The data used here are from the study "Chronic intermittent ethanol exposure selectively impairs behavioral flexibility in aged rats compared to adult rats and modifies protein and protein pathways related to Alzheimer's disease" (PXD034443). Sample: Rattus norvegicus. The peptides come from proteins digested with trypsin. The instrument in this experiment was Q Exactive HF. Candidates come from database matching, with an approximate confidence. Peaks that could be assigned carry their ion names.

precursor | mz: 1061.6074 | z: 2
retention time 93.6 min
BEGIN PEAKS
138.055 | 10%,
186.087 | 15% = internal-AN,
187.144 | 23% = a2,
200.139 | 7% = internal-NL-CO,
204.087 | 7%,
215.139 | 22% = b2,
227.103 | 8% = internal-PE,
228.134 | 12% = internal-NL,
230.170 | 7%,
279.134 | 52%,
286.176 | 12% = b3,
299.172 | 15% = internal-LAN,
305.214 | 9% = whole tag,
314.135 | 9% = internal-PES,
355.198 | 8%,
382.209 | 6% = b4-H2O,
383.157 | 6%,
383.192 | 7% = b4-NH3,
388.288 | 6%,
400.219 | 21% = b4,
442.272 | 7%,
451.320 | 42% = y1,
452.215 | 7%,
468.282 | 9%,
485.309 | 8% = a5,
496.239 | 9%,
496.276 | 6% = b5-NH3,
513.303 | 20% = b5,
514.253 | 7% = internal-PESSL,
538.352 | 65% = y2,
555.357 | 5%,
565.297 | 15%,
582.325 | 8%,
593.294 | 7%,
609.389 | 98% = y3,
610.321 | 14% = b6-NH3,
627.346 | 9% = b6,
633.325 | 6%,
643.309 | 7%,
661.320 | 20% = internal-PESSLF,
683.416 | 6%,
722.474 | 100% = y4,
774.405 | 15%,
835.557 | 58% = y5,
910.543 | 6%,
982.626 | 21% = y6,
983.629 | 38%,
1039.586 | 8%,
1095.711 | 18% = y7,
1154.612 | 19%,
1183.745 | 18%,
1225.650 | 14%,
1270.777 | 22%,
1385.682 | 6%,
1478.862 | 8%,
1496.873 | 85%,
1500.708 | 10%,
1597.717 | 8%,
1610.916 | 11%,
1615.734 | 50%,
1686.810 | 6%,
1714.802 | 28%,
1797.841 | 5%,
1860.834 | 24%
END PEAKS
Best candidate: TLANLNPESSLFIIASK[TMTpro]
ID confidence: 99%
Runners-up: none close
Modified residues: a TMTpro tag on K17
Theoretical neutral mass: 2121.2006 Da
Precursor mass error: -0.2 ppm
Explained intensity: 54%
Backbone bonds with an ion: 12 of 16
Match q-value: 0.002
Protein's organism: Rattus norvegicus
Measured neutral mass: 2121.200 Da